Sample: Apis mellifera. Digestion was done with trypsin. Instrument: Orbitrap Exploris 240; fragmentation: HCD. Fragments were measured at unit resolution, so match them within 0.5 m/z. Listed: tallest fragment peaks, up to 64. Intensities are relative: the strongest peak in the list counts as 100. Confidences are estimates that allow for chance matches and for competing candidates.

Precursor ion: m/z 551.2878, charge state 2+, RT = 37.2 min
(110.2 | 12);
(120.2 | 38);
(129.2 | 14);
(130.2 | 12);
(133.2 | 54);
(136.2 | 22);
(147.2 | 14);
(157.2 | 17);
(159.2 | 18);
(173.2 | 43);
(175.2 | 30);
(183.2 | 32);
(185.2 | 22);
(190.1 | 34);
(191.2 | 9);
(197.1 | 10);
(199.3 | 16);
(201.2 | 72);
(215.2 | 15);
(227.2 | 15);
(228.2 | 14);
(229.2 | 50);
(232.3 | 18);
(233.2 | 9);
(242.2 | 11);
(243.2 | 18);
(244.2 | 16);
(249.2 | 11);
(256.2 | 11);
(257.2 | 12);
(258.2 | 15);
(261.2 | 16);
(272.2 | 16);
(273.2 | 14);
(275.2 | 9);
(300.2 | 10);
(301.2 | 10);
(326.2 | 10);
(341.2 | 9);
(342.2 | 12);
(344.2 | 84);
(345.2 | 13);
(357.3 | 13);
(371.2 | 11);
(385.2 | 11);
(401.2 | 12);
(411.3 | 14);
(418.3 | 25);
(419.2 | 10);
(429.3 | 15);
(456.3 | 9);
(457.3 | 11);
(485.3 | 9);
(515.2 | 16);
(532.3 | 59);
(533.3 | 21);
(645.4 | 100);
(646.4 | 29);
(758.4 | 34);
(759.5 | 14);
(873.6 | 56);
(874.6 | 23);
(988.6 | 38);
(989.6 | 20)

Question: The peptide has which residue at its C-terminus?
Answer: Arginine, written R.

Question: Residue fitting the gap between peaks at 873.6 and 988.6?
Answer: The match is aspartate (D): gap 115.0, residue mass 115.0.

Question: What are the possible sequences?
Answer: LDDILNWGR
Certainty: secure, 99%

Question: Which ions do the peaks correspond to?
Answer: 157.2 (y1-18), 159.2 (W immonium), 175.2 (y1), 201.2 (a2), 215.2 (y2-17), 229.2 (b2), 232.3 (y2), 326.2 (b3-18), 344.2 (b3), 401.2 (y3-17), 418.3 (y3), 457.3 (b4), 532.3 (y4), 533.3 (y4 13C), 645.4 (y5), 646.4 (y5 13C), 758.4 (y6), 759.5 (y6 13C), 873.6 (y7), 874.6 (y7 13C), 988.6 (y8), 989.6 (y8 13C)

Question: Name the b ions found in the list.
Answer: b2, b3 and b4.

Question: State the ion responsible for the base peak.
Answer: The peak at m/z 645.4 is y5: the last 5 residues (LNWGR), charge 1+.